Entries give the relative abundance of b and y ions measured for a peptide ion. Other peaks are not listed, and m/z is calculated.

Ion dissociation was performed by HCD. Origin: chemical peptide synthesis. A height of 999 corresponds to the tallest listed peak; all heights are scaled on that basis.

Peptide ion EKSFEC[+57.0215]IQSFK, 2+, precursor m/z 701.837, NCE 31
1145.530|999 y9
1058.498|350 y8
1022.461|20 b8
911.429|350 y7
894.403|60 b7
782.387|430 y6
637.316|230 y10^2
622.356|140 y5
621.288|30 b5
509.272|310 y4
492.245|180 b4
456.218|30 y7^2
381.213|320 y3
345.177|130 b3
294.181|140 y2
258.145|140 b2
147.113|180 y1

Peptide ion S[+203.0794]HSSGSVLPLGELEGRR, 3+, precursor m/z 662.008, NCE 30
1026.569|20 y9
778.923|999 y15^2
735.407|390 y14^2
691.891|150 y13^2
663.380|30 y12^2
570.330|20 y10^2
513.788|20 y9^2
388.242|20 y3
175.119|50 y1

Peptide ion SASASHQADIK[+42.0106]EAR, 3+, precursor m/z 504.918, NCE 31
1196.602|20 y10
1109.570|50 y9
972.511|330 y8
968.443|20 b10
855.359|100 b9
844.452|390 y7
773.415|180 y6
713.358|100 y13^2
677.839|999 y12^2
669.818|50 b13^2
658.388|190 y5
634.323|120 y11^2
598.805|210 y10^2
555.289|330 y9^2
545.304|300 y4
375.199|180 y3
335.151|10 b7^2
329.698|40 y5^2
273.156|40 y4^2
246.156|180 y2
246.108|40 b3
175.119|50 y1
159.076|380 b2

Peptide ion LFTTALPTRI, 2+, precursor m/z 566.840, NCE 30
1019.588|70 y9
1001.578|20 b9
872.520|959 y8
771.472|450 y7
670.425|509 y6
647.376|10 b6
599.388|500 y5
534.292|70 b5
510.298|10 y9^2
501.293|200 b9^2
486.303|999 y4
436.764|20 y8^2
389.251|10 y3
362.207|90 b3
300.197|20 y5^2
288.203|20 y2
261.160|420 b2
132.102|40 y1

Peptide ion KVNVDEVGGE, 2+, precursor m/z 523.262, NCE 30
898.463|260 b9
841.441|290 b8
784.420|539 b7
685.352|430 b6
605.241|40 y6
556.309|140 b5
441.282|150 b4
421.224|40 b8^2
392.714|30 b7^2
361.172|150 y4
342.214|70 b3
262.103|529 y3
228.171|40 b2
205.082|739 y2
148.060|999 y1